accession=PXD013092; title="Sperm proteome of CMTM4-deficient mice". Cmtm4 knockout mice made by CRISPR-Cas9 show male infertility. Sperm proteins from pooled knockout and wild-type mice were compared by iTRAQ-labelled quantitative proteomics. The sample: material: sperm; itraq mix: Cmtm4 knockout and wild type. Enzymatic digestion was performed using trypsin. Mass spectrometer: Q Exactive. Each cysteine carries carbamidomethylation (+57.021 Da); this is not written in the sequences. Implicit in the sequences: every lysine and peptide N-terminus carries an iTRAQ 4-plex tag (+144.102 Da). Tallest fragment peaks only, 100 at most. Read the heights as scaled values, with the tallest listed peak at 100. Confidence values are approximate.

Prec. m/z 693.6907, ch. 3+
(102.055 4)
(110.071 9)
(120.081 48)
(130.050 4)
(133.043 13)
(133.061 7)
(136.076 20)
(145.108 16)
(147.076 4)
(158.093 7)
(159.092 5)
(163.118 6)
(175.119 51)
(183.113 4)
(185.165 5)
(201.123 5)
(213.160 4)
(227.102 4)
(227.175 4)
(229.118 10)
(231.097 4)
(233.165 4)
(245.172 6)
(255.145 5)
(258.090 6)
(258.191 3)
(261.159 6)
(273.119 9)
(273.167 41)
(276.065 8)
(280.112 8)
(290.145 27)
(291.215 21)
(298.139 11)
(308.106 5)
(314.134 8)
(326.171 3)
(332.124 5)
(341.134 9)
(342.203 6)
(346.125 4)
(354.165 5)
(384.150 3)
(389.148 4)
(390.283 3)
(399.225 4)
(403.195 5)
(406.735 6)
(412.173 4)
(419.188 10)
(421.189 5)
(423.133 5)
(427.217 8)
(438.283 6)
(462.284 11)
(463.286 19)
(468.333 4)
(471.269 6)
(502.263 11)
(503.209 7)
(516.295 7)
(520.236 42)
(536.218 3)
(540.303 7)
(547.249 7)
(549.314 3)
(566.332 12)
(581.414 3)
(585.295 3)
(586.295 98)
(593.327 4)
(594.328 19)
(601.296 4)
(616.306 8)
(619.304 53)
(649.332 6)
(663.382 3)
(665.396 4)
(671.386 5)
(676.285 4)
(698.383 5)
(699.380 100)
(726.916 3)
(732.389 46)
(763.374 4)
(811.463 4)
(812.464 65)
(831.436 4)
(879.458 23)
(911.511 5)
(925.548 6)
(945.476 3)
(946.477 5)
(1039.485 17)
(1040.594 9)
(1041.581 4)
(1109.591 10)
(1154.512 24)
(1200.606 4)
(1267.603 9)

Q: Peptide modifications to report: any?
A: No, there is none to report.

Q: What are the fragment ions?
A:
y1 175.119
y2 290.145
y3 419.188
y4 520.236
y5 619.304
y6 732.389
y7 879.458
y8 1039.485
y9 1154.512
y10 1267.603
b1 273.167
b3 471.269
b4 586.295
b5 699.380
b6 812.464
b7 925.548
b9 1200.606
y1-NH3 158.093
y2-NH3 273.119
y4-NH3 503.209
y5-H2O 601.296
a1 245.172
a5 671.386
internal VT-H2O 183.113
internal LV-CO 185.165
internal VT 201.123
internal LV 213.160
internal II 227.175
internal DI 229.118
internal TE 231.097
internal FL-CO 233.165
internal FL 261.159
internal DC 276.065
internal CF-CO 280.112
internal CF 308.106
internal PTD 314.134
internal DII 342.203
internal TED 346.125
internal LDC 389.148
internal CFL 421.189
internal DCF 423.133
internal PTDI 427.217
internal LDCF 536.218
internal PTDII 540.303
imm(E) 102.055
imm(F) 120.081
imm(C(cam)) 133.043
cleaved tag 145.108

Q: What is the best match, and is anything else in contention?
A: QPTDIILDCFLVTEDR
Chance of being right: 99%
Other candidates: none close

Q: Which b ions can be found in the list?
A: b1, b3, b4, b5, b6, b7 and b9.

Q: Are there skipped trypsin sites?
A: None present.

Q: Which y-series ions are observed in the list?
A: y1, y2, y3, y4, y5, y6, y7, y8, y9 and y10.

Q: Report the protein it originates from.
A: Tapasin-related protein (Tapbpl, Q8VD31), residues 35 to 50.